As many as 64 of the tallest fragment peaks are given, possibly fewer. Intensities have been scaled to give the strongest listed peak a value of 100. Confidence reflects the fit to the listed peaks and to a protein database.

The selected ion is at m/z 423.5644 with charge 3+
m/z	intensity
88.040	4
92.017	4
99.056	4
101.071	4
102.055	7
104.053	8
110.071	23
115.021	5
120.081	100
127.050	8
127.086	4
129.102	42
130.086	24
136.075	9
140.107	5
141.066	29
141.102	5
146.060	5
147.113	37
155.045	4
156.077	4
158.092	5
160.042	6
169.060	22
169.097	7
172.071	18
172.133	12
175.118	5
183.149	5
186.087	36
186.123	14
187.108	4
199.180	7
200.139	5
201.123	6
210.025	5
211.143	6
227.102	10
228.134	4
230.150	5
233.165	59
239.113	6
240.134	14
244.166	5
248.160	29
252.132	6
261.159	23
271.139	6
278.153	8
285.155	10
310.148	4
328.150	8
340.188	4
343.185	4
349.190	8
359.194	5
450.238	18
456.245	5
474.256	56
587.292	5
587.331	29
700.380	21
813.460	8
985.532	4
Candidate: ANVGNLLHTAMK (prob. 99%)
Elemental formula: C54H93N17O16S; Theoretical neutral mass: 1267.6707 Da; Precursor mass error: +0.5 ppm; Explained intensity: 32%; Cleavages seen: 9 of 11; Source protein: Alpha-2-macroglobulin-like protein 1 (A2ML1, A8K2U0); Protein positions: 1077-1088; Precursor neutral mass: 1267.671 Da; Termini: one end was not made by the enzyme; Order taken from the database: A1-N2, G4-N5
Matched peaks:
| m/z | ion |
|---|---|
| 104.053 | imm. M |
| 110.071 | imm. H |
| 129.102 | y1-18 |
| 130.086 | y1-17 |
| 147.113 | y1 |
| 158.092 | a2 |
| 169.060 | b2-17 |
| 186.087 | b2 |
| 271.139 | int NVG |
| 278.153 | y2 |
| 285.155 | b3 |
| 349.190 | y3 |
| 450.238 | y4 |
| 587.292 | y5 |
| 700.380 | y6 |
| 813.460 | y7 |

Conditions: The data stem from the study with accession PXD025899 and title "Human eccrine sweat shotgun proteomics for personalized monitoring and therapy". In terms of species, the sample is from Homo sapiens. The sample: material: eccrine sweat; clinical group: healthy. Digestion: trypsin. Mass spectrometer: Q Exactive Plus. The peak lists were processed by MaxQuant, which moves fragments of known charge to their 1+ m/z.